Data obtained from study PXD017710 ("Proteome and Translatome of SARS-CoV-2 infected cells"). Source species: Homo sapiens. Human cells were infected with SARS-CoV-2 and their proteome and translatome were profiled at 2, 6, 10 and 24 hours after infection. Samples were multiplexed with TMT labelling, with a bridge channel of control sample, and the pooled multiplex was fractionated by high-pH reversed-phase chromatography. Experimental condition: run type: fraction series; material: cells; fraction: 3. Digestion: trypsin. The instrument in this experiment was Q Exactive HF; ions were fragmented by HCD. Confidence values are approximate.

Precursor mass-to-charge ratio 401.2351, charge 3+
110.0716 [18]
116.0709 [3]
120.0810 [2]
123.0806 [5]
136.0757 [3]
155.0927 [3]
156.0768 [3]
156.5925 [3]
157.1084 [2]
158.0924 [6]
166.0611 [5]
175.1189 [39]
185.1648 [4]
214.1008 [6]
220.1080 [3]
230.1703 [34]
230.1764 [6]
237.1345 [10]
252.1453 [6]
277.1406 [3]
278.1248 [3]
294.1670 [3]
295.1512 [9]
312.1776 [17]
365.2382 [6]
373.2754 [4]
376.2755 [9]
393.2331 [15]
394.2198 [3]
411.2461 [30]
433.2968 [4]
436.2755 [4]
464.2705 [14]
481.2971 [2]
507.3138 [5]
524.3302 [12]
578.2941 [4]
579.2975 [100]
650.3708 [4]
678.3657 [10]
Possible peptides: {"(tmt)-YADVIVHR": "very high, 99%"}
Chemical formula: C52[13C]4H89N14[15N]O14; Theoretical neutral mass: 1200.6818 Da; Precursor mass error: +1.4 ppm; Explained intensity: 81%; Backbone bonds with an ion: 7 of 7; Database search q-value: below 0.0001; Protein: Exosome complex exonuclease RRP44 (DIS3, Q9Y2L1); Stretches of unproven order: none
Fragment matches: b3 at 579.2975, y1 at 175.1189, tag ion at 230.1703, y3 at 411.2461, H immonium at 110.0716, y2 at 312.1776, b1 at 393.2331, b2 at 464.2705, y4 at 524.3302, b4 at 678.3657, internal-VH at 237.1345, y2-NH3 at 295.1512, a1 at 365.2382, y1-NH3 at 158.0924, a2 at 436.2755, a4 at 650.3708, y2++ at 156.5925, Y immonium at 136.0757, y3-NH3 at 394.2198, y2-H2O at 294.1670, y1-H2O at 157.1084